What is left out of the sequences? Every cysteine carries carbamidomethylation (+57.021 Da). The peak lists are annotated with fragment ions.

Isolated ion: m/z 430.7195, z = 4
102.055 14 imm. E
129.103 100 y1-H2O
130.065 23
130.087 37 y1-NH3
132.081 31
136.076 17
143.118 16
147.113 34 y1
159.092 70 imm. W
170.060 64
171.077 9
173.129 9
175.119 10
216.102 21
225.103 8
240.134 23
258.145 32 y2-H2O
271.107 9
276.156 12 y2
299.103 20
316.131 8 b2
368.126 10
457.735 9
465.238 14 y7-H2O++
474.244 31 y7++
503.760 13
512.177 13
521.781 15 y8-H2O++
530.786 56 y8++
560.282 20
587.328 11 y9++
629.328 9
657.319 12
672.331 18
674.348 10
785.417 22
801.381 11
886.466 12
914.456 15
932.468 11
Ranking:
  WESGSLLEREEKEK: highly likely
Mods: none; Formula: C74H118N20O27; Calculated monoisotopic mass: 1718.8475 Da; Error: +0.8 ppm; Explained intensity: 50%; Bonds covered: 6 of 13; Protein match: Transcription elongation regulator 1 (TCERG1, O14776); Protein positions: 931-944; Protein's organism: Homo sapiens; Precursor neutral mass: 1718.849 Da

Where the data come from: Sample source (organism): Homo sapiens. Sample conditions: material: fibroblast cells; treatment: interleukin 1-beta; extract: nuclear protein fraction; method: data-dependent LC-MS/MS, Q Exactive, label-free. Proteins were subjected to digestion with trypsin. The fragmentation method was HCD.